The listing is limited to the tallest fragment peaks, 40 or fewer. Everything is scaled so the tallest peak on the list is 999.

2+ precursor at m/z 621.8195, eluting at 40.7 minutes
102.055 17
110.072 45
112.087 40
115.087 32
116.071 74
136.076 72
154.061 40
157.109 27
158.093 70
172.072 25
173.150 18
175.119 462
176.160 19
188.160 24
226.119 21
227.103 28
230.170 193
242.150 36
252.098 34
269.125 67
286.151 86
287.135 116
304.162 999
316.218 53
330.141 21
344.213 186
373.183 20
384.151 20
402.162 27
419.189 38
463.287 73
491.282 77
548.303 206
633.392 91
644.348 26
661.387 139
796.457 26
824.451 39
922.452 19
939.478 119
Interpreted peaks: y(1) = 175.12, y(2) = 304.16, y(3) = 419.19, b(1) = 344.21, b(2) = 491.28, b(3) = 548.30, b(4) = 661.39, b(5) = 824.45, b(6) = 939.48, y(1)-H2O = 157.11, y(1)-NH3 = 158.09, y(2)-H2O = 286.15, y(2)-NH3 = 287.14, y(3)-NH3 = 402.16, b(6)-NH3 = 922.45, a(1) = 316.22, a(2) = 463.29, a(4) = 633.39, a(5) = 796.46, E immonium = 102.06, R-NH3 immonium = 112.09, Y immonium = 136.08, tag ion = 230.17
Suggested sequence: (+229.16)-NFGLYN(+0.98)ER [high, 99%]
PTMs: a TMT 6/10/11-plex tag on the N-terminus and deamidation on N6
Calculated monoisotopic mass: 1241.6243 Da
Share of listed intensity explained: 85%
Backbone bonds with an ion: 7 of 7
Taxon: Mus musculus
Residues whose order the peaks leave open: none

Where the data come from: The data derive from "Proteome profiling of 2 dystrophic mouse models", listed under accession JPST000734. Sample from Mus musculus. Sample conditions: strain: C57BL/6 background; material: tibialis anterior muscle; health: mixed: healthy and Duchenne muscular dystrophy models; time: 16 weeks of age; multiplexed genotypes: wild type, mdx, mdx52 (3 mice each); fraction: IEF fraction 29. Digestion enzyme: trypsin. The instrument was Q Exactive, and the fragmentation method was HCD.